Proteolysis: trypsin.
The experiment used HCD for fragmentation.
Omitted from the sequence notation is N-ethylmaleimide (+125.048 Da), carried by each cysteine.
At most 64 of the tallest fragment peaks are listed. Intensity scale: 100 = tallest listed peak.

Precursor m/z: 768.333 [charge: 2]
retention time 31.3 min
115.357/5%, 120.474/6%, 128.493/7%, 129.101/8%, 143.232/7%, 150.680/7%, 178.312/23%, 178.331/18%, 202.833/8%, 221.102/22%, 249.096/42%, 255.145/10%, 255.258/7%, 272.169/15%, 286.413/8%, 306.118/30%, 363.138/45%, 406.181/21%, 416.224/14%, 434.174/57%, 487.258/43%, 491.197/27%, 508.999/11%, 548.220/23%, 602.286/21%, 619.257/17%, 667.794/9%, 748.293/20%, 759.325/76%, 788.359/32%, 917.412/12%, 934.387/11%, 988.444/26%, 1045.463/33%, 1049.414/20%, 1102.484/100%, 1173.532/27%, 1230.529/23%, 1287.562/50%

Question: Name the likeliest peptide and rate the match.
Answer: (-17.03)-QHGGAGGAEWDAGSPR (0.99)

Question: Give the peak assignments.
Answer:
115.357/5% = ?, 120.474/6% = ?, 128.493/7% = ?, 129.101/8% = ?, 143.232/7% = ?, 150.680/7% = ?, 178.312/23% = ?, 178.331/18% = ?, 202.833/8% = ?, 221.102/22% = a2, 249.096/42% = b2, 255.145/10% = y2-17, 255.258/7% = ?, 272.169/15% = y2, 286.413/8% = ?, 306.118/30% = b3, 363.138/45% = b4, 406.181/21% = a5, 416.224/14% = y4, 434.174/57% = b5, 487.258/43% = y5, 491.197/27% = b6, 508.999/11% = ?, 548.220/23% = b7, 602.286/21% = y6, 619.257/17% = b8, 667.794/9% = ?, 748.293/20% = b9, 759.325/76% = precursor-18(2+), 788.359/32% = y7, 917.412/12% = y8, 934.387/11% = b10, 988.444/26% = y9, 1045.463/33% = y10, 1049.414/20% = b11, 1102.484/100% = y11, 1173.532/27% = y12, 1230.529/23% = y13, 1287.562/50% = y14

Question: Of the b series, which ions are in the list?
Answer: b2, b3, b4, b5, b6, b7, b8, b9, b10 and b11.

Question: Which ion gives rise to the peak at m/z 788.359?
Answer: Peak at m/z 788.359, assigned y7: the last 7 residues (WDAGSPR), charge 1+.